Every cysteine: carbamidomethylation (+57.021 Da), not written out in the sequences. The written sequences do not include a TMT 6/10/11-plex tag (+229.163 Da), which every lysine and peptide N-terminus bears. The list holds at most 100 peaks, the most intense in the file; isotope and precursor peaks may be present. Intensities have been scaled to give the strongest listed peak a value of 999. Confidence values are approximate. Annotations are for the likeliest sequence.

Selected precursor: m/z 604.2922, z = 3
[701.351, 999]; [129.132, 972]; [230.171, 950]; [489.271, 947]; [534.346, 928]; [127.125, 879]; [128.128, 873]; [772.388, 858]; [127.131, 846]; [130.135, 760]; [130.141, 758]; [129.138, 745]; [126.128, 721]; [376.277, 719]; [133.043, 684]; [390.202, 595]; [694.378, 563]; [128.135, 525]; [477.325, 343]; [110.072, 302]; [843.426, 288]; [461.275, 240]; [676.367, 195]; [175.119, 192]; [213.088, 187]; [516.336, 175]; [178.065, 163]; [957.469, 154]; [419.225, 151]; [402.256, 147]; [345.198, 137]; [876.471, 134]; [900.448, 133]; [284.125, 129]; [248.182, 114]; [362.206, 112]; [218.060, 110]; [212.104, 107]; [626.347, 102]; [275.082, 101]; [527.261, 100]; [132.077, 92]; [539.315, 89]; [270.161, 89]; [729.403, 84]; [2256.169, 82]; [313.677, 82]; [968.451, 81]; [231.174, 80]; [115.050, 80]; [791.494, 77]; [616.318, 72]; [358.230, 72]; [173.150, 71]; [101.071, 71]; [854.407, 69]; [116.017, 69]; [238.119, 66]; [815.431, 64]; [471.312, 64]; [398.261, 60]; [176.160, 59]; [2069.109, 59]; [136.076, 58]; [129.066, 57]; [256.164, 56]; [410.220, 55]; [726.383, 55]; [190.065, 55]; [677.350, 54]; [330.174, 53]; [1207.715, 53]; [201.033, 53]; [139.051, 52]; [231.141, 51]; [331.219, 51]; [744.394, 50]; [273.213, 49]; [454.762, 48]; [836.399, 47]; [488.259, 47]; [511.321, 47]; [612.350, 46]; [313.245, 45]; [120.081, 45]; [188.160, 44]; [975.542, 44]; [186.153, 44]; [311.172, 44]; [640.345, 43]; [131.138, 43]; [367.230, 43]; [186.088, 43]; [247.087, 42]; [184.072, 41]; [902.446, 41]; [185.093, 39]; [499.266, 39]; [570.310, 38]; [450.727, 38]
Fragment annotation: 701.351 = b4 | 129.132 = tag reporter | 230.171 = intact tag | 489.271 = b2 | 534.346 = y3 | 127.125 = tag reporter | 128.128 = tag reporter | 772.388 = b5 | 127.131 = tag reporter | 130.135 = tag reporter | 130.141 = tag reporter | 129.138 = tag reporter | 126.128 = tag reporter | 376.277 = y1 | 133.043 = imm(C(cam)) | 390.202 = b1 | 694.378 = y4 | 128.135 = tag reporter | 477.325 = y2 | 843.426 = b6 | 461.275 = a2 | 676.367 = y4-H2O | 213.088 = int PD | 516.336 = y3-H2O | 957.469 = b8 | 900.448 = b7 | 284.125 = int PDA | 362.206 = a1 | 218.060 = int GC | 275.082 = int GGC | 968.451 = y7 | 231.174 = intact tag iso1 | 115.050 = int GG | 101.071 = int AG-CO | 854.407 = y5 | 815.431 = a6 | 129.066 = int AG | 190.065 = int GC-CO | 677.350 = y4-NH3 | 744.394 = a5 | 836.399 = y5-H2O | 131.138 = tag reporter | 186.088 = int AGG | 185.093 = int PD-CO
Leading candidate: CVPDAAGGCCGTK - 99%
Chemical formula: C67[13C]8H125N19[15N]2O24S3 | Monoisotopic mass: 1809.8578 Da | Precursor error: -1.6 ppm | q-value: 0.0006 | Observed mass: 1809.855 Da | Residues the ladder does not order: P3-D4

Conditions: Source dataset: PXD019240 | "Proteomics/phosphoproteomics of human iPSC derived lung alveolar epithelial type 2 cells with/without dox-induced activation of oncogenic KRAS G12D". The biological source of the sample is Homo sapiens. Recorded for this sample: strain: iPSC line with NKX2-1 GFP and SFTPC tdTomato reporters; material: iPSC-derived alveolar epithelial type 2 cells; genotype: doxycycline-inducible KRAS G12D in AAVS1; extract: whole proteome; tmt mix: doxycycline vs vehicle. For digestion, trypsin was used. Source instrument: Q Exactive HF-X. Fragments with a clear isotope pattern were recalculated as singly charged ions.